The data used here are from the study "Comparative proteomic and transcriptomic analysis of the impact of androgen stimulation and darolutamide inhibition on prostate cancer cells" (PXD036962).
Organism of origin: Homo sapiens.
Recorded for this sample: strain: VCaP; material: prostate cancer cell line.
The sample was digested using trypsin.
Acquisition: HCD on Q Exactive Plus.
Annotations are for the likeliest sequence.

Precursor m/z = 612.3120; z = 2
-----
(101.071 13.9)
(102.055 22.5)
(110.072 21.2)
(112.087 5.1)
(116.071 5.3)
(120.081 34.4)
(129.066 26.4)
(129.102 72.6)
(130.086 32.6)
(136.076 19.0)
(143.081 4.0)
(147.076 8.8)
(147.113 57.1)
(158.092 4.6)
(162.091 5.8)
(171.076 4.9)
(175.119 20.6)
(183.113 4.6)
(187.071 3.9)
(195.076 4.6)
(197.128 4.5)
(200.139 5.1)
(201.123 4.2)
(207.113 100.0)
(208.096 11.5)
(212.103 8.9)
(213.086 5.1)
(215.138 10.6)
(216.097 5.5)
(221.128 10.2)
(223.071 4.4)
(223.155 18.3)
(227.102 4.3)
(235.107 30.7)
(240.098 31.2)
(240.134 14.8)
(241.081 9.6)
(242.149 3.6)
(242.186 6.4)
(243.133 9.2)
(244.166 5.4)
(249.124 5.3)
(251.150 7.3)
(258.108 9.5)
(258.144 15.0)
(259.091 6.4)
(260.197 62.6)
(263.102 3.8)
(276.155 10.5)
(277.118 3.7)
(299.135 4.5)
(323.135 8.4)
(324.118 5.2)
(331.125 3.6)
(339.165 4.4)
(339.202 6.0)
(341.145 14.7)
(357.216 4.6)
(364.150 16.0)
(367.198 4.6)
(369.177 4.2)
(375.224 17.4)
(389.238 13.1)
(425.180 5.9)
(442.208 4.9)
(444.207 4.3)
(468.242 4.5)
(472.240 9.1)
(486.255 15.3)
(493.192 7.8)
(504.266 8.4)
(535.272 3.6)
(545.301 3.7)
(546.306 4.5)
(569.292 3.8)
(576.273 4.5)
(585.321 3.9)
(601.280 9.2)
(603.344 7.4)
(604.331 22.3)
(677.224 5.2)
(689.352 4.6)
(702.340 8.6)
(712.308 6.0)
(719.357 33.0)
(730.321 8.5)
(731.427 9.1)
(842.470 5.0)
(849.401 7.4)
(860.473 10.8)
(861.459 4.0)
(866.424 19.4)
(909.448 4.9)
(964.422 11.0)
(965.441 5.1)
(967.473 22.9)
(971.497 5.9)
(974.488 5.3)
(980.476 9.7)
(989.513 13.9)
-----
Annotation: imm(E) 102.06; imm(F) 120.08; y1-H2O 129.10; y1-NH3 130.09; y1 147.11; a2 207.11; b2 235.11; y2-H2O 242.19; y2 260.20; y6-H2O²⁺ 357.22; b3 364.15; y3 375.22; int. KVEN[Deamidated] 472.24; y4-H2O 486.26; b4 493.19; y4 504.27; y5-H2O 585.32; b6-H2O 702.34; y6 731.43; b7 849.40; y7 860.47; b8 964.42; y8-H2O 971.50; y8 989.51
Peptide: SFEEKVEN[Deamidated]LK
Probability correct: 99%
Close rivals: nothing close
PTMs: deamidation on N8
Elemental formula: C54H86N12O20
Precursor error: +1.1 ppm
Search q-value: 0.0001